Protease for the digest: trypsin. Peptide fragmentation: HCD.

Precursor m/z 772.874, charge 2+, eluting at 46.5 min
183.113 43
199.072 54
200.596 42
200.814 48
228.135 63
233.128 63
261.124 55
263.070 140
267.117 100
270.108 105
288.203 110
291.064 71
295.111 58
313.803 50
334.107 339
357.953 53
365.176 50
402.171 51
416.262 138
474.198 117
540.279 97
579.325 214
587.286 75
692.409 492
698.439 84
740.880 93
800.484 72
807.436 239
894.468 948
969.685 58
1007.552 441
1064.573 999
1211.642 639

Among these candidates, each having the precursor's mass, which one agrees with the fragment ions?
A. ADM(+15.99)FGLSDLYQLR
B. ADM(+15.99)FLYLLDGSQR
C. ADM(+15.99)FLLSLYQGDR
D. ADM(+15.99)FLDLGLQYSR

Answer: A

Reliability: 0.99
Ions assigned:
263.070 internal-DM(+15.99)
267.117 internal-M(+15.99)F-CO
270.108 b3-CH4SO
288.203 y2
295.111 internal-M(+15.99)F
334.107 b3
416.262 y3
474.198 b5-CH4SO
579.325 y4
587.286 b6-CH4SO
692.409 y5
740.880 parent-CH4SO²⁺
807.436 y6
894.468 y7
1007.552 y8
1064.573 y9
1211.642 y10